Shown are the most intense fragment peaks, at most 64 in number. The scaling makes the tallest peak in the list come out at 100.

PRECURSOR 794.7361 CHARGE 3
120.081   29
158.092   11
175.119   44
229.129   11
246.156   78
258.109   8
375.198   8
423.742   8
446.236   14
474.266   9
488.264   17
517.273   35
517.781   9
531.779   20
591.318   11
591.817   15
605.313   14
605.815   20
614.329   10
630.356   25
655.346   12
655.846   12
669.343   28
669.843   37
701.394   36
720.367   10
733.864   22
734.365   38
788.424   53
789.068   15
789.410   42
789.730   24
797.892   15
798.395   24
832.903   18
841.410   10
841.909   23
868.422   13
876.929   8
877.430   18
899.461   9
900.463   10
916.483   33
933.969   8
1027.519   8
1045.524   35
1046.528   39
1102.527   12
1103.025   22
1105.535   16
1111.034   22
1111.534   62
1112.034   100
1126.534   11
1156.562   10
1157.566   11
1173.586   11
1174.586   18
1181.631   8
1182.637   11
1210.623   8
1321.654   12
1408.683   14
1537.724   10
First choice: [+304.2071]-RQQEESFQEQSALAAEAR, secure
Mods: a TMTpro tag on the N-terminus
Theoretical neutral mass: 2381.1896 Da
Precursor mass error: -1.3 ppm
Intensity explained: 59%
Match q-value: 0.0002
From protein: tRNA-splicing endonuclease subunit Sen34 (TSEN34, Q9BSV6)
Order not fixed by the main ion series: R1-E4
Ions assigned: {"120.081": "immonium F", "158.092": "y1-NH3", "175.119": "y1", "229.129": "y2-NH3", "246.156": "y2", "258.109": "QE internal", "375.198": "y3", "423.742": "b4^2+", "446.236": "y4", "488.264": "b5^2+", "517.273": "y5", "531.779": "b6^2+", "605.313": "b7^2+", "605.815": "b7^2+ M+1", "630.356": "y6", "669.343": "b8^2+", "669.843": "b8^2+ M+1", "701.394": "y7", "733.864": "b9^2+", "734.365": "b9^2+ M+1", "788.424": "y8", "789.068": "parent-NH3^3+", "797.892": "b10^2+", "798.395": "b10^2+ M+1", "832.903": "b11-NH3^2+", "841.410": "b11^2+", "876.929": "b12^2+", "899.461": "y9-NH3", "916.483": "y9", "1027.519": "y10-H2O", "1045.524": "y10", "1046.528": "y10 M+1", "1156.562": "y11-NH3", "1157.566": "y11-NH3 M+1", "1173.586": "y11"}

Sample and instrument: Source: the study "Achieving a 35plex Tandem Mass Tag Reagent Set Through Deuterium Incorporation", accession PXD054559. Species of origin: Homo sapiens. Digested with trypsin. Fragmentation used: HCD.